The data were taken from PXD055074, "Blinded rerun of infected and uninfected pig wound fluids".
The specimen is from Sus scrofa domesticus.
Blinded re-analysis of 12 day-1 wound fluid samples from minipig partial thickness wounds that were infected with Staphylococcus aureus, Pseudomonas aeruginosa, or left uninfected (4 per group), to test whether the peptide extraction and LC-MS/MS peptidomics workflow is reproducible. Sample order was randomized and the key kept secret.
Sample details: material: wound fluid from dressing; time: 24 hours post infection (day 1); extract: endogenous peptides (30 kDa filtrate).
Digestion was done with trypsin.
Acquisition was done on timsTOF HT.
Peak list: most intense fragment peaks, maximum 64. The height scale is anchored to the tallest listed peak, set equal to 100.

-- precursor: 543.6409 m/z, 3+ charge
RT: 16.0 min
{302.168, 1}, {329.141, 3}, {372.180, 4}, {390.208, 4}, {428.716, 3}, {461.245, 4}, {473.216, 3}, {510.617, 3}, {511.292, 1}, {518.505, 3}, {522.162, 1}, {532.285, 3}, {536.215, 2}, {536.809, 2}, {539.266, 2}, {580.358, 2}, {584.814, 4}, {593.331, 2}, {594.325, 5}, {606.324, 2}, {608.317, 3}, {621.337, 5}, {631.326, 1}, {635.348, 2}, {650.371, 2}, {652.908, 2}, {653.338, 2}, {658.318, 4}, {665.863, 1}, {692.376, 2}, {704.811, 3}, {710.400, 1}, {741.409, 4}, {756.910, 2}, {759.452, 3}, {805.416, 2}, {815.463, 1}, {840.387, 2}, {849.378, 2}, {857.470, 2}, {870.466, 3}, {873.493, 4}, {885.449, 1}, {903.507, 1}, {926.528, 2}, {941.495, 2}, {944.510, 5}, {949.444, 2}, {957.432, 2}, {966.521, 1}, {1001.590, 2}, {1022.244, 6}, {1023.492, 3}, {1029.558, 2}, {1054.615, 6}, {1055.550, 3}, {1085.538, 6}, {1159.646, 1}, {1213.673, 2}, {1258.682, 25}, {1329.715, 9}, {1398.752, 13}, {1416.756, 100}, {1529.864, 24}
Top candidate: VLSAADKANVKAAWGK
Confidence: 99%
Close rivals: none close
Mods: none | Bond coverage: 12 of 15 | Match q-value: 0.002 | Neutral mass: 1627.901 Da | Residues the ladder does not order: V10-K11, W14-K16
Annotation: 390.208 y3; 461.245 y4; 532.285 y5; 759.452 y7; 873.493 y8; 944.510 y9; 536.809 y10++; 594.325 y11++; 1258.682 y12; 1329.715 y13; 1416.756 y14; 1529.864 y15; 510.617 y15+++; 870.466 b9; 621.337 y12-NH3++; 1398.752 y14-H2O; 756.910 y15-NH3++